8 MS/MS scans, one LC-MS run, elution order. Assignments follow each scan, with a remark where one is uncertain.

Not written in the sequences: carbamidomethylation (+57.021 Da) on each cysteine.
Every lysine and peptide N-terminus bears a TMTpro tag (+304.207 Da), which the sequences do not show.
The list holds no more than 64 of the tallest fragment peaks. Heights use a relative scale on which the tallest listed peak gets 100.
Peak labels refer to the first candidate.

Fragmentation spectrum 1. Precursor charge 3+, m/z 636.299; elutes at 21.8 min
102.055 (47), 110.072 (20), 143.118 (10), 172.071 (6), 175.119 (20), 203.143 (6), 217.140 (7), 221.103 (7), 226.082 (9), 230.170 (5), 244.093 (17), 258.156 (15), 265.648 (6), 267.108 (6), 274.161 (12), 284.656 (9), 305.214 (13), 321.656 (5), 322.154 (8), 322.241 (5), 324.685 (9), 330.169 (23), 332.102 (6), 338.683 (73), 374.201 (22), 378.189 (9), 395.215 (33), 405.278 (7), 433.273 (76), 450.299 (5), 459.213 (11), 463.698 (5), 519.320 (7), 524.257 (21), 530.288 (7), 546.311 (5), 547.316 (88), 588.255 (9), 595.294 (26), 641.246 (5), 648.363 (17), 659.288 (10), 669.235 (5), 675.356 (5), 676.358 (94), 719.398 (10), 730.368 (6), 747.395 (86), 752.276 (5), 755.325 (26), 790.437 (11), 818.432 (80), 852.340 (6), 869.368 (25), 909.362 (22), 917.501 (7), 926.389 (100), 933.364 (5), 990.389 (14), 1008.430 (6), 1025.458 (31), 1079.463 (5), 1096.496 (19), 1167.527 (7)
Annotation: {"y1 +R": 175.12, "y2 +M[Oxidation]": 322.15, "y3 +H": 459.21, "y4 +E": 588.26, "y5 +A": 659.29, "y7 +NC": 933.36, "y8 +G": 990.39, "b1 +Q": 433.27, "b2 +N": 547.32, "b3 +E": 676.36, "b4 +A": 747.40, "b5 +A": 818.43, "b6 +V": 917.50, "y2-CH4SO": 258.16, "y3-CH4SO": 395.22, "y4-CH4SO": 524.26, "y5-CH4SO": 595.29, "y6-CH4SO": 755.33, "y7-CH4SO": 869.37, "y8-CH4SO": 926.39, "y9-CH4SO": 1025.46, "y10-CH4SO": 1096.50, "y11-CH4SO": 1167.53, "b2-NH3": 530.29, "b4-NH3": 730.37, "a1": 405.28, "a2": 519.32, "a3": 648.36, "a4": 719.40, "a5": 790.44, "int. GN": 172.07, "int. NE-H2O": 226.08, "int. NE": 244.09, "int. EH": 267.11, "int. GNC": 332.10, "imm. E": 102.06, "imm. H": 110.07, "whole tag": 305.21}
Peptide matches:
1. QNEAAVGNCAEHM[Oxidation]R - almost certain, 99%
Mods: oxidation on M13; From protein: Coiled-coil-helix-coiled-coil-helix domain-containing protein 5 (CHCHD5, Q9BSY4)

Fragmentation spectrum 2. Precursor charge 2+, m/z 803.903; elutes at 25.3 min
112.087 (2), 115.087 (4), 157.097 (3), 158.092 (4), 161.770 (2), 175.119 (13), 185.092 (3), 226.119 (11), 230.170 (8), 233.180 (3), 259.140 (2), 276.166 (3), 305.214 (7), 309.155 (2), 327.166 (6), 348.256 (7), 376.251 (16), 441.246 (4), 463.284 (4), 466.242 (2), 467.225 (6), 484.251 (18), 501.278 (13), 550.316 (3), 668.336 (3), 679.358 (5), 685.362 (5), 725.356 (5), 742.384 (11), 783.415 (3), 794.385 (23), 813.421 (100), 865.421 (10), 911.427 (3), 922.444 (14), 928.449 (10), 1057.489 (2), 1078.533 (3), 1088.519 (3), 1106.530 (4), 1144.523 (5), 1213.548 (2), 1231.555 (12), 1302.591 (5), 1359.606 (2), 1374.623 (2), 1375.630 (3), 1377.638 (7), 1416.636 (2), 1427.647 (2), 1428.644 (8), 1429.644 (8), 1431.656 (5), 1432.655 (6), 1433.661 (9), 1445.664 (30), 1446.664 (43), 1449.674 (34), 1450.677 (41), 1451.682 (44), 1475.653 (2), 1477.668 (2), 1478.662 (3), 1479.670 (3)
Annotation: {"y1 +R": 175.12, "y2 +T": 276.17, "y4 +PQ": 501.28, "y6 +PS": 685.36, "y7 +G": 742.38, "y8 +A": 813.42, "y9 +D": 928.45, "y10 +E": 1057.49, "y11 +S": 1144.52, "y12 +S": 1231.56, "b1 +A": 376.25, "b2 +S": 463.28, "b3 +S": 550.32, "b4 +E": 679.36, "b5 +D": 794.39, "b6 +A": 865.42, "b7 +G": 922.44, "b9 +PS": 1106.53, "y1-NH3": 158.09, "y2-NH3": 259.14, "y4-NH3": 484.25, "y6-NH3": 668.34, "y7-NH3": 725.36, "y9-NH3": 911.43, "y12-H2O": 1213.55, "b9-H2O": 1088.52, "a1": 348.26, "a9": 1078.53, "int. PS-CO": 157.10, "int. PS": 185.09, "int. PQ": 226.12, "int. PQT-H2O": 309.16, "int. PQT": 327.17, "imm. R-NH3": 112.09, "whole tag": 305.21}
Peptide matches:
1. ASSEDAGPSPQTR - almost certain, 99%
Mods: only the fixed ones; From protein: Sickle tail protein homolog (KIAA1217, Q5T5P2)

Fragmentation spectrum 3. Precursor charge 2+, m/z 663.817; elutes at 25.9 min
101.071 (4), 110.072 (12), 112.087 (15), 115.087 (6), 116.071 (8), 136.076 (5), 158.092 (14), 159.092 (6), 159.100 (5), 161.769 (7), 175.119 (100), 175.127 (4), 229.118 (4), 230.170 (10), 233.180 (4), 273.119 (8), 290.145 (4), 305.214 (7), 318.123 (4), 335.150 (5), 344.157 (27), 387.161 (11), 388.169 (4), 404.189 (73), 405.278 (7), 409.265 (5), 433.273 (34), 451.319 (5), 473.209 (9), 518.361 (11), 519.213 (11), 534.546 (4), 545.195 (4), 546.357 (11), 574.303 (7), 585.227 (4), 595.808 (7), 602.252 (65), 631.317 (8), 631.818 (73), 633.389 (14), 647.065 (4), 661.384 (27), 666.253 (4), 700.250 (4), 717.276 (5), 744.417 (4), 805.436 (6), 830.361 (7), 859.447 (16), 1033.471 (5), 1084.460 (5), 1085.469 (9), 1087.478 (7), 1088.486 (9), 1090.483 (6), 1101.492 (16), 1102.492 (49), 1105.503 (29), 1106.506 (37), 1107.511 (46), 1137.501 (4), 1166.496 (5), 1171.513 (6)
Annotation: {"y1 +R": 175.12, "y2 +D": 290.15, "y3 +N": 404.19, "y4 +D": 519.21, "y5 +M[Oxidation]": 666.25, "b1 +Q": 433.27, "b2 +I": 546.36, "b3 +D": 661.38, "y1-NH3": 158.09, "y2-NH3": 273.12, "y3-NH3": 387.16, "y5-CH4SO": 602.25, "y6-CH4SO": 717.28, "y7-CH4SO": 830.36, "b4-CH4SO": 744.42, "b5-CH4SO": 859.45, "a1": 405.28, "a2": 518.36, "a3": 633.39, "parent-CH4SO^2": 631.82, "imm. Q": 101.07, "imm. R-NH3": 112.09, "whole tag": 305.21}
Peptide matches:
1. QIDM[Oxidation]DNDR - almost certain, 99%
Mods: oxidation on M4; From protein: Peptidyl-prolyl cis-trans isomerase FKBP7 (FKBP7, Q9Y680)

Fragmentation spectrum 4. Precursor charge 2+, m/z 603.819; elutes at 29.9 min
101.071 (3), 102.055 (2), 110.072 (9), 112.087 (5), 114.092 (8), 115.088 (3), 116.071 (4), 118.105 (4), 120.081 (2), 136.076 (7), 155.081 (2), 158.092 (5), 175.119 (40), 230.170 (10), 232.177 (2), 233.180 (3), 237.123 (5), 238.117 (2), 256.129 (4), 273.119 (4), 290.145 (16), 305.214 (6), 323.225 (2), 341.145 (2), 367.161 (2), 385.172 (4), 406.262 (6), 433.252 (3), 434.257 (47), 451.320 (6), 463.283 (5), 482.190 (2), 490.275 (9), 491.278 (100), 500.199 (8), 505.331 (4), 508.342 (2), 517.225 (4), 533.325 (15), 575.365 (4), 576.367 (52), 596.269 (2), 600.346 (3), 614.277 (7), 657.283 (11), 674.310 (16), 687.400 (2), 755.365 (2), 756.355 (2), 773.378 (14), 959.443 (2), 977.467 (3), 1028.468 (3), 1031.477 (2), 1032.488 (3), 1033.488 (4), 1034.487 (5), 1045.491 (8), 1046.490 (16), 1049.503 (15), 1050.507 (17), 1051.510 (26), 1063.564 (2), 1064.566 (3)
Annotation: {"y1 +R": 175.12, "y2 +D": 290.15, "y6": 674.31, "y7 +V": 773.38, "b1 +E": 434.26, "b2 +V": 533.33, "b4 +PG": 687.40, "y1-NH3": 158.09, "y2-NH3": 273.12, "y6-NH3": 657.28, "y7-H2O": 755.37, "y7-NH3": 756.36, "a1": 406.26, "a2": 505.33, "int. PGT-H2O": 238.12, "int. PGT": 256.13, "int. PGTE": 385.17, "int. PGTED": 500.20, "imm. E": 102.06, "imm. R-NH3": 112.09, "whole tag": 305.21}
Peptide matches:
1. EVPGTEDR - almost certain, 99%
Mods: only the fixed ones; From protein: Nuclear receptor coactivator 4 (NCOA4, Q13772)

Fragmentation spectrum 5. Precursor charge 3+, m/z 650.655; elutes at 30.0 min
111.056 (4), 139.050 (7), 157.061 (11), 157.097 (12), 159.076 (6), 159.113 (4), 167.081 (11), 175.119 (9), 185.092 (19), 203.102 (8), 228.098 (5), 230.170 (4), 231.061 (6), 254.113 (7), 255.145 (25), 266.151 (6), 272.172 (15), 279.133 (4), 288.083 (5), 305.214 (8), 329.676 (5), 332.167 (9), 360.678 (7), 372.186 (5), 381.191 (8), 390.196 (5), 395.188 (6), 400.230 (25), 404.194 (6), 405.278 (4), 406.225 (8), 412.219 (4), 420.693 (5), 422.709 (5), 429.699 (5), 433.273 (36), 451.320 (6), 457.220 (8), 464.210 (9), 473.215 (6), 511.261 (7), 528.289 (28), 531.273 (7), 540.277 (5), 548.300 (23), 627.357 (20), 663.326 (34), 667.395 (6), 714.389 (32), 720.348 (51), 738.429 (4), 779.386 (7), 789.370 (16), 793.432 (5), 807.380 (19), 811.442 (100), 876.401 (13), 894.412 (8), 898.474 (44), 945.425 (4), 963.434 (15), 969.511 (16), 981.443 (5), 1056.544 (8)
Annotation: {"y1 +R": 175.12, "y2 +P": 272.17, "y4 +GA": 400.23, "y5 +Q": 528.29, "y6 +V": 627.36, "y7 +S": 714.39, "y8 +P": 811.44, "y8^2": 406.23, "y9 +S": 898.47, "y10 +A": 969.51, "y11 +S": 1056.54, "b1 +Q": 433.27, "b2 +D": 548.30, "b3 +D": 663.33, "b4 +G": 720.35, "b5 +S": 807.38, "b6 +S": 894.41, "b7 +S": 981.44, "y2-NH3": 255.15, "y5-NH3": 511.26, "y8-H2O": 793.43, "b2-NH3": 531.27, "b5-H2O": 789.37, "b6-H2O": 876.40, "b7-H2O": 963.43, "a1": 405.28, "a5": 779.39, "int. SP-CO": 157.10, "int. SA": 159.08, "int. SP-H2O": 167.08, "int. SP": 185.09, "int. DD": 231.06, "int. DDG": 288.08, "int. SVQG": 372.19, "int. PSVQ": 412.22, "int. PSVQGA": 540.28, "whole tag": 305.21}
Peptide matches:
1. QDDGSSSASPSVQGAPR - almost certain, 99%
Mods: only the fixed ones; From protein: WAS protein family homolog 6 (WASH6P, Q9NQA3)

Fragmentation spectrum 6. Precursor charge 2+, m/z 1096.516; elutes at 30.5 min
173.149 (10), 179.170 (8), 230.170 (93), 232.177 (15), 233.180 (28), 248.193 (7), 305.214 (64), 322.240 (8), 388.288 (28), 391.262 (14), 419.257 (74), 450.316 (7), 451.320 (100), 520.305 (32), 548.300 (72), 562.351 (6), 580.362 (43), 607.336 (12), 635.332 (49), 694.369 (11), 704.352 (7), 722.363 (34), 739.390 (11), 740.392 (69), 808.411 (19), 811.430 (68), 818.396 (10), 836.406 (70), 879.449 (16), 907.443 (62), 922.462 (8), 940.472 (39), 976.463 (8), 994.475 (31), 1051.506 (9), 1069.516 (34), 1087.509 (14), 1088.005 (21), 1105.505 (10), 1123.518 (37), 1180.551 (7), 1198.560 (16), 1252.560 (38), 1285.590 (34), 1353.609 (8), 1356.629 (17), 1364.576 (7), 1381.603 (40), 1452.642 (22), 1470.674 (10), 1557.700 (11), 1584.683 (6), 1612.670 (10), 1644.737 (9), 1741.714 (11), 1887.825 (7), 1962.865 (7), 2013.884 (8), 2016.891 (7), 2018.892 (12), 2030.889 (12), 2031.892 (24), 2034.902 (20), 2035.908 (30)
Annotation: {"y1 +K": 451.32, "y2 +E": 580.36, "y3 +C": 740.39, "y4 +A": 811.43, "y5 +E": 940.47, "y6 +E": 1069.52, "y7 +E": 1198.56, "y8 +S": 1285.59, "y9 +A": 1356.63, "y10 +N": 1470.67, "y11 +S": 1557.70, "y12 +S": 1644.74, "b1 +N": 419.26, "b2 +E": 548.30, "b3 +S": 635.33, "b4 +S": 722.36, "b5 +N": 836.41, "b6 +A": 907.44, "b7 +S": 994.48, "b8 +E": 1123.52, "b9 +E": 1252.56, "b10 +E": 1381.60, "b11 +A": 1452.64, "b12 +C": 1612.67, "b13 +E": 1741.71, "y2-H2O": 562.35, "y5-H2O": 922.46, "y6-H2O": 1051.51, "y7-H2O": 1180.55, "b4-H2O": 704.35, "b5-H2O": 818.40, "b7-H2O": 976.46, "b8-H2O": 1105.51, "b10-NH3": 1364.58, "a1": 391.26, "a2": 520.31, "a3": 607.34, "a4": 694.37, "a5": 808.41, "a6": 879.45, "a10": 1353.61, "a12": 1584.68, "parent-H2O^2": 1087.51, "parent-NH3^2": 1088.01, "whole tag": 305.21}
Peptide matches:
1. NESSNASEEEACEK - almost certain, 99%
Mods: only the fixed ones; From protein: Ran-binding protein 3 (RANBP3, Q9H6Z4)

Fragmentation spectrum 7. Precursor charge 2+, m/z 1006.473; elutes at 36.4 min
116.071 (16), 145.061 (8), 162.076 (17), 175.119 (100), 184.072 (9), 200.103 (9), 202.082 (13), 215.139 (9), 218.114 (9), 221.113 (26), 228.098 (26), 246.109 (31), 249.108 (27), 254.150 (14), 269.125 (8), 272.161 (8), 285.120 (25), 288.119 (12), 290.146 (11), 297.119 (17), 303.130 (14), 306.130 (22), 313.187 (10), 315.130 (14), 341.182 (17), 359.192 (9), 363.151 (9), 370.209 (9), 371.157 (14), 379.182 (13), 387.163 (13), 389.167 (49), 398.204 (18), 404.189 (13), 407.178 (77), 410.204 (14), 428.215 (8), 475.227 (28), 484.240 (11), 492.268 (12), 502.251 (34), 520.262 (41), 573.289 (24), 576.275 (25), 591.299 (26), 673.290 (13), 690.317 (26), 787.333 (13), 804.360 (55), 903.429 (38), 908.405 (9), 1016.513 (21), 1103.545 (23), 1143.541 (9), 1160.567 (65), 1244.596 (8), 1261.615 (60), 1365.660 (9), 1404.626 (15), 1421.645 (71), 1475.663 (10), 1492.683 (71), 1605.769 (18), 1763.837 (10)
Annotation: none made
Peptide matches: unassigned

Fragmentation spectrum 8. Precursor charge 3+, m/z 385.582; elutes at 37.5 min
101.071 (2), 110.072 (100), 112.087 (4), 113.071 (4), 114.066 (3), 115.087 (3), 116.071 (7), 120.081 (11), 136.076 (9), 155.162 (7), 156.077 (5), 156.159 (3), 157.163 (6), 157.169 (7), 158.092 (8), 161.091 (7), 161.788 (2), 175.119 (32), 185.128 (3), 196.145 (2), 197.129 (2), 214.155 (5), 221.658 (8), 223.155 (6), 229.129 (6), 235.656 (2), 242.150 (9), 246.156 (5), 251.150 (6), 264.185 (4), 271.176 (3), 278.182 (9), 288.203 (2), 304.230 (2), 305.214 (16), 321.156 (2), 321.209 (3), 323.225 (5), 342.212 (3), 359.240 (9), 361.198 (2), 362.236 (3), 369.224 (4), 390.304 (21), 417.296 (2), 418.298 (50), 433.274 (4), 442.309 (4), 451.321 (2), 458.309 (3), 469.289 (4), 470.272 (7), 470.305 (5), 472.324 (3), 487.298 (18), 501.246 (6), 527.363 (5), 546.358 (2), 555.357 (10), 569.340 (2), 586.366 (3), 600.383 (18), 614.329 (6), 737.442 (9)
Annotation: {"y1 +R": 175.12, "y2 +A": 246.16, "y3 +I": 359.24, "y4 +Q": 487.30, "y5 +L": 600.38, "y6 +H": 737.44, "y6^2": 369.22, "b1 +I": 418.30, "b2 +H": 555.36, "b2^2": 278.18, "y1-NH3": 158.09, "y2-NH3": 229.13, "y3-NH3": 342.21, "y4-H2O": 469.29, "y4-NH3": 470.27, "a1": 390.30, "a2": 527.36, "int. IA": 185.13, "int. LQ-CO": 214.16, "int. HL-CO": 223.16, "int. LQ": 242.15, "int. HL": 251.15, "imm. Q": 101.07, "imm. H": 110.07, "imm. R-NH3": 112.09, "whole tag": 305.21}
Peptide matches:
1. IHLQIAR - almost certain, 99%
Mods: only the fixed ones; From protein: DNA-directed RNA polymerase II subunit GRINL1A, isoforms 4/5 (POLR2M, Q6EEV4)

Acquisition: Taxonomy: Homo sapiens. Sample details: strain: PC3; fraction: 17. Proteolysis was carried out with trypsin. MS2 spectra: HCD, acquired on Q Exactive.